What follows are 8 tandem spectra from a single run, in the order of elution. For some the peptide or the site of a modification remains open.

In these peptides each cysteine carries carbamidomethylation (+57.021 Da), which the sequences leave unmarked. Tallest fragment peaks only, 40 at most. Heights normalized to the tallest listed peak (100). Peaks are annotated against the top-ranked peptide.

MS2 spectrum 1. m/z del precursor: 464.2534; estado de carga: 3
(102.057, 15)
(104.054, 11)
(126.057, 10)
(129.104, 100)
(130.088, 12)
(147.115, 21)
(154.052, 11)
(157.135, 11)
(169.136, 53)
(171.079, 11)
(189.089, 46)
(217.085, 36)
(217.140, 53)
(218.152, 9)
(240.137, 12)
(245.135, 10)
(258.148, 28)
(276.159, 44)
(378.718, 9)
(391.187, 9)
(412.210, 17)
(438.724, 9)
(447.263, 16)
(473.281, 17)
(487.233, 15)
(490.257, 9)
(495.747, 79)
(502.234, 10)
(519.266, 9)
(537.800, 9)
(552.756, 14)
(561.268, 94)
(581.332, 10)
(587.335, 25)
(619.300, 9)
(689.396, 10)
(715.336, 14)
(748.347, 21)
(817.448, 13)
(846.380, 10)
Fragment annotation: 147.115 -> y1 +K; 218.152 -> y2 +A; 447.263 -> y4 +TQ; 689.396 -> y6 +EI; 817.448 -> y7 +Q; 473.281 -> y8^2+ +K; 537.800 -> y9^2+ +E; 587.335 -> y10^2+ +V; 217.085 -> b2 +SE; 129.104 -> y1-H2O; 130.088 -> y1-NH3; 189.089 -> a2; 102.057 -> immonium E
Match: SEVEKQEITQAK at M+1 [confident]
Modified residues: none | Calculated monoisotopic mass: 1388.7147 Da | Protein's organism: Carnobacterium maltaromaticum | Stretches of unproven order: S1-E2, E7-I8, T9-Q10

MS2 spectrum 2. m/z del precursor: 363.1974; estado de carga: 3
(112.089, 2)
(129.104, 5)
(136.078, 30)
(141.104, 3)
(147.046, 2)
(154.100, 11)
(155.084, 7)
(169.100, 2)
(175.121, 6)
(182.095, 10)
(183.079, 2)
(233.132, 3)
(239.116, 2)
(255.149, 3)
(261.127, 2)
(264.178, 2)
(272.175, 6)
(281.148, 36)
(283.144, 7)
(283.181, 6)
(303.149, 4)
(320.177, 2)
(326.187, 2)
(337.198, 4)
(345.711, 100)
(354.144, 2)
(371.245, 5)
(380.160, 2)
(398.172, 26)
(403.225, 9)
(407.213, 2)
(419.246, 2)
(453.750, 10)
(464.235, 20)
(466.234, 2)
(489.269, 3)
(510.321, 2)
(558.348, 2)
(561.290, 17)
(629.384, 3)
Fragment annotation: nothing assigned
Match: not identified

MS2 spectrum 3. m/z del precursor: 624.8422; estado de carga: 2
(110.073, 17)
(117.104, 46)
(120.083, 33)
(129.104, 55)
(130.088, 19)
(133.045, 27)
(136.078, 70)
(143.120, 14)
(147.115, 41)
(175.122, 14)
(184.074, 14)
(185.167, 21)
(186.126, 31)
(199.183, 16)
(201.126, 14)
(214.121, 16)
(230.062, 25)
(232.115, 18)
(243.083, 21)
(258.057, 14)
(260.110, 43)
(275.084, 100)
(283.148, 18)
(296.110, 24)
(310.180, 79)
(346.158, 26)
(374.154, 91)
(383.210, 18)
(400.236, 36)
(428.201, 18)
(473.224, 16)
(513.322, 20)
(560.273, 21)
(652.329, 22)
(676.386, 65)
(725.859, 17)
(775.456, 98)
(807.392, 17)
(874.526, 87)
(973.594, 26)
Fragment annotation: 175.122 -> y1 +R; 400.236 -> y3 +PQ; 513.322 -> y4 +L; 676.386 -> y5 +Y; 775.456 -> y6 +V; 874.526 -> y7 +V; 973.594 -> y8 +V; 275.084 -> b2 +CN; 374.154 -> b3 +V; 473.224 -> b4 +V; 383.210 -> y3-NH3; 258.057 -> b2-NH3; 133.045 -> a1; 346.158 -> a3; 186.126 -> internal NV-CO; 214.121 -> internal NV; 136.078 -> immonium Y
Match: CNVVVYLPQR at M+1 [confident]
Modified residues: only the fixed ones | Calculated monoisotopic mass: 1246.6492 Da | Protein's organism: Carnobacterium maltaromaticum | Stretches of unproven order: C1-N2, P8-Q9

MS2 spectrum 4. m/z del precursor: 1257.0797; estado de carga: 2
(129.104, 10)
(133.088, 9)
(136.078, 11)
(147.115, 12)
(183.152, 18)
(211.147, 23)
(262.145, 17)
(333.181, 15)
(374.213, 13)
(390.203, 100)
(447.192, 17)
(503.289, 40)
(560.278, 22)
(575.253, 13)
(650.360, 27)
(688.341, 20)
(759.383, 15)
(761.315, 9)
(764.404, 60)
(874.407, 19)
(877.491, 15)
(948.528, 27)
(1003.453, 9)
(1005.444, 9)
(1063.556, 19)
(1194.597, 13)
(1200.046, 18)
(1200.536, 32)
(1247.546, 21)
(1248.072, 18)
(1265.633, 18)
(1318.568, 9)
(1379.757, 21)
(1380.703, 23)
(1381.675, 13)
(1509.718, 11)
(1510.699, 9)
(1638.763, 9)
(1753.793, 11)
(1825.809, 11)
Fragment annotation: 147.115 -> y1 +K; 262.145 -> y2 +D; 333.181 -> y3 +A; 390.203 -> y4 +G; 503.289 -> y5 +I; 650.360 -> y6 +F; 764.404 -> y7 +N; 877.491 -> y8 +I; 948.528 -> y9 +A; 1063.556 -> y10 +D; 1194.597 -> y11 +M; 1265.633 -> y12 +A; 1509.718 -> y14 +ED; 1638.763 -> y15 +E; 1753.793 -> y16 +D; 1200.046 -> y22^2+; 211.147 -> b2 +LP; 374.213 -> b3 +Y; 560.278 -> b5 +GE; 688.341 -> b6 +Q; 759.383 -> b7 +A; 874.407 -> b8 +D; 1003.453 -> b9 +E; 1318.568 -> b12 +EDA; 129.104 -> y1-H2O; 183.152 -> a2; 1248.072 -> prec-NH3^2+; 447.192 -> internal PYGE; 575.253 -> internal PYGEQ; 136.078 -> immonium Y
Match: LPYGEQADEEDAMDAINFIGADK at M+1 [confident]
Modified residues: none | Calculated monoisotopic mass: 2511.1111 Da | Protein's organism: Carnobacterium maltaromaticum | Stretches of unproven order: G4-E5, E10-D11

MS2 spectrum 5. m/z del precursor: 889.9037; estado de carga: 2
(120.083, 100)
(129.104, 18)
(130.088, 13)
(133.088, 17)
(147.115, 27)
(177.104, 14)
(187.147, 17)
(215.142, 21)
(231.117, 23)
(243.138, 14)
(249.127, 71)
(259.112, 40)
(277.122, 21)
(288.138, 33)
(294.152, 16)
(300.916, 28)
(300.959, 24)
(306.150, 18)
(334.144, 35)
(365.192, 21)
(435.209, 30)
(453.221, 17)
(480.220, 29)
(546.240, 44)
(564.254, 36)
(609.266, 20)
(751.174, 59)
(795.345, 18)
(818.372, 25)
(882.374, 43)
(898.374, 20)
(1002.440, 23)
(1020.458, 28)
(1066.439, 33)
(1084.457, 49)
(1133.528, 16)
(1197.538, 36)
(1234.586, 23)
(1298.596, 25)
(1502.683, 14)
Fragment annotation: 147.115 -> y1 +K; 294.152 -> y2 +M[Oxidation]; 365.192 -> y3 +A; 480.220 -> y4 +D; 609.266 -> y5 +E; 795.345 -> y6 +W; 882.374 -> y7 +S; 1084.457 -> y8 +W[Oxidation]; 1197.538 -> y9 +L; 1298.596 -> y10 +T; 1502.683 -> y12 +GF; 277.122 -> b2 +EF; 334.144 -> b3 +G; 129.104 -> y1-H2O; 130.088 -> y1-NH3; 1020.458 -> y8-CH4SO; 1066.439 -> y8-H2O; 1234.586 -> y10-CH4SO; 259.112 -> b2-H2O; 564.254 -> b5-H2O; 249.127 -> a2; 306.150 -> a3; 187.147 -> internal TL-CO; 215.142 -> internal TL; 453.221 -> internal FGFT; 120.083 -> immonium F
Match: EFGFTLW[Oxidation]SWEDAM[Oxidation]K [likely]

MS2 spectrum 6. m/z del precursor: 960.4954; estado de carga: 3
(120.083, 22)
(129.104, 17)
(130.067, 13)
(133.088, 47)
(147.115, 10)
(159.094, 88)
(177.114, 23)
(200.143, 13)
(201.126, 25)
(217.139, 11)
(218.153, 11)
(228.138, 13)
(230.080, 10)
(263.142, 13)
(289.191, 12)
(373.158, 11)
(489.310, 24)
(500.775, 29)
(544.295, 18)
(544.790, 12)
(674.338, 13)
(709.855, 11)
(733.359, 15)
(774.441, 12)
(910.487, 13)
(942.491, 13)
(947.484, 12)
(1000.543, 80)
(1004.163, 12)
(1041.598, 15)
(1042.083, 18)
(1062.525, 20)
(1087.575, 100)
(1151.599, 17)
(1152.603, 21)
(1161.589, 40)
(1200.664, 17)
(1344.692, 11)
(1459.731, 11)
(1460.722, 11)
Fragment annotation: 147.115 -> y1 +K; 218.153 -> y2 +A; 289.191 -> y3 +A; 489.310 -> y5 +SL; 774.441 -> y8 +DAV; 1000.543 -> y10 +PE; 500.775 -> y10^2+; 1087.575 -> y11 +S; 544.295 -> y11^2+; 1200.664 -> y12 +I; 1459.731 -> y15 +DGS; 230.080 -> b2 +DN; 733.359 -> b6; 947.484 -> b8 +TL; 1062.525 -> b9 +D; 1161.589 -> b10 +V; 674.338 -> b11^2+ +W; 709.855 -> b12^2+ +A; 129.104 -> y1-H2O; 200.143 -> y2-H2O; 201.126 -> y2-NH3; 373.158 -> internal WAD; 120.083 -> immonium F; 159.094 -> immonium W; 1460.722 -> y15 13C
Match: DNFDKLTLDVWADGSISPEDAVSLAAK at M+2 [confident]
Modified residues: none | Calculated monoisotopic mass: 2876.4080 Da | Protein's organism: Carnobacterium maltaromaticum | Stretches of unproven order: D1-N2, F3-L6, T7-L8, D13-S15, P18-E19, D20-V22, S23-L24

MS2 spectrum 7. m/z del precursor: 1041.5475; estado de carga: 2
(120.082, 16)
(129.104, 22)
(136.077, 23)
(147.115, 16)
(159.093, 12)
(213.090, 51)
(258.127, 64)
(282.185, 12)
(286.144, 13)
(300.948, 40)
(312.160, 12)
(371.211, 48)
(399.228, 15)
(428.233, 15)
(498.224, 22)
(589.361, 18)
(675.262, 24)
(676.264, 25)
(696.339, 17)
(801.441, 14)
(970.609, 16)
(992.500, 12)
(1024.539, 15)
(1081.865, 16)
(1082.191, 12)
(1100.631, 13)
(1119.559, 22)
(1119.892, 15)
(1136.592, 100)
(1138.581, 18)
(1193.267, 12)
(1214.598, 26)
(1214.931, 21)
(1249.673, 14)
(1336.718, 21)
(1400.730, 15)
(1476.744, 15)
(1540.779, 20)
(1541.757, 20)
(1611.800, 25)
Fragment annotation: 696.339 -> y6; 1136.592 -> y10; 1249.673 -> y11 +L; 1336.718 -> y12 +S; 1540.779 -> y14 +GM[Oxidation]; 1611.800 -> y15 +A; 258.127 -> b2 +WA; 371.211 -> b3 +I; 1119.559 -> y10-NH3; 1024.539 -> b10-H2O; 136.077 -> immonium Y; 159.093 -> immonium W
Match: WAIVAGM[Oxidation]SLPMVIEAYASR at M+1 [probable]
Modified residues: oxidation on M7 | Calculated monoisotopic mass: 2080.0486 Da | Protein's organism: Carnobacterium maltaromaticum | Stretches of unproven order: W1-A2, G6-M7, P10-I13, E14-R19

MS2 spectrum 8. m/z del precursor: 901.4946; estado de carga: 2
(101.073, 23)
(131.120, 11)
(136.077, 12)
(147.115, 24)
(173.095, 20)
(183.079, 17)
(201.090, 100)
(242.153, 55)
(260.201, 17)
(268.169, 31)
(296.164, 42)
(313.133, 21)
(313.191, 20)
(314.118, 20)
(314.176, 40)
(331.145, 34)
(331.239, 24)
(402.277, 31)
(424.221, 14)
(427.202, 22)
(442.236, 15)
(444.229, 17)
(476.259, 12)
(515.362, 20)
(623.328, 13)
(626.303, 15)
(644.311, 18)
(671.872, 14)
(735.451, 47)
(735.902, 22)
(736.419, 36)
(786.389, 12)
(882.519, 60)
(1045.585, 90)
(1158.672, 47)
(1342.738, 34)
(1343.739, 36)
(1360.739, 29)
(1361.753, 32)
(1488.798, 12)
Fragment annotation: 147.115 -> y1 +K; 260.201 -> y2 +I; 331.239 -> y3 +A; 402.277 -> y4 +A; 515.362 -> y5 +L; 735.451 -> y7 +GY; 882.519 -> y8 +F; 1045.585 -> y9 +Y; 1158.672 -> y10 +L; 1360.739 -> y11 +W[Oxidation]; 1488.798 -> y12 +Q; 201.090 -> b2 +EA; 314.176 -> b3 +I; 442.236 -> b4 +Q; 644.311 -> b5 +W[Oxidation]; 183.079 -> b2-H2O; 296.164 -> b3-H2O; 424.221 -> b4-H2O; 626.303 -> b5-H2O; 173.095 -> a2; 242.153 -> internal IQ; 313.191 -> internal AIQ; 331.145 -> internal QW[Oxidation]; 444.229 -> internal IQW[Oxidation]; 101.073 -> immonium Q; 136.077 -> immonium Y; 1361.753 -> y11 13C
Match: EAIQW[Oxidation]LYFGYLAAIK [probable]
Modified residues: oxidation on W5 | Calculated monoisotopic mass: 1800.9451 Da | Precursor mass error: +16.4 ppm | Stretches of unproven order: E1-A2, G9-Y10

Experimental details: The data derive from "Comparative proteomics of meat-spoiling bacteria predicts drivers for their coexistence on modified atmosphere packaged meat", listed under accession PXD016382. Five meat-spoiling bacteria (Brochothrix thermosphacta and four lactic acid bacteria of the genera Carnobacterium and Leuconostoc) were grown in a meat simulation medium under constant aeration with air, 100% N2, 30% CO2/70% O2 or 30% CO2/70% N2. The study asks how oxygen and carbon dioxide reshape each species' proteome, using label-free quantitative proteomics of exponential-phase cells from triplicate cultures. The sample: material: bacterial cells; medium: meat simulation medium; time: exponential growth phase. The protease here was trypsin. Tandem mass spectra were obtained on Q Exactive HF-X by means of HCD fragmentation.